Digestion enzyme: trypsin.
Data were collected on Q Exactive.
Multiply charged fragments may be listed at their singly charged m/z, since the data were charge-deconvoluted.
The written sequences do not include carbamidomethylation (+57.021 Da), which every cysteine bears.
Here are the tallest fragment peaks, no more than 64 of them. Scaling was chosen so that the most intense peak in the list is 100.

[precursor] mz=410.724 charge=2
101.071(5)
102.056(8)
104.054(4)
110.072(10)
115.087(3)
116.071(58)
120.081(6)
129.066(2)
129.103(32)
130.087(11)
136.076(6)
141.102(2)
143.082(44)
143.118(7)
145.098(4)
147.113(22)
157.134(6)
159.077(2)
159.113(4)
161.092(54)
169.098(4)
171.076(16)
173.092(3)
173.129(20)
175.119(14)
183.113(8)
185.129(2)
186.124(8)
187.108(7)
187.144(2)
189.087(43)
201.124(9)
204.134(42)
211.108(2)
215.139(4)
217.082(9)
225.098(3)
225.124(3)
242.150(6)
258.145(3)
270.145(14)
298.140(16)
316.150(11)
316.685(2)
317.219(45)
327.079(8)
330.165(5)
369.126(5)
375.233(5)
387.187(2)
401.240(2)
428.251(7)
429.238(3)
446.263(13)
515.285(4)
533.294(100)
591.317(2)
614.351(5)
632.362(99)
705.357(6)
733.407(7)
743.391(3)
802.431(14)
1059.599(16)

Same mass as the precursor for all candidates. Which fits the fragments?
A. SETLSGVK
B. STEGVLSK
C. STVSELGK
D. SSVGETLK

C, peptide STVSELGK.

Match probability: 0.99
Labelled peaks:
* 102.056 = imm. E
* 129.103 = y1-H2O
* 130.087 = y1-NH3
* 147.113 = y1
* 161.092 = a2
* 171.076 = b2-H2O
* 173.129 = internal TV-CO
* 183.113 = internal TV-H2O
* 186.124 = y2-H2O
* 187.108 = y2-NH3
* 189.087 = b2
* 201.124 = internal TV
* 204.134 = y2
* 217.082 = internal SE
* 258.145 = y5-H2O^2+
* 270.145 = b3-H2O
* 298.140 = internal VSE-H2O
* 316.150 = internal VSE
* 316.685 = y6^2+
* 317.219 = y3
* 330.165 = internal SEL
* 387.187 = internal SELG
* 428.251 = y4-H2O
* 429.238 = y4-NH3
* 446.263 = y4
* 515.285 = y5-H2O
* 533.294 = y5
* 614.351 = y6-H2O
* 632.362 = y6
* 733.407 = y7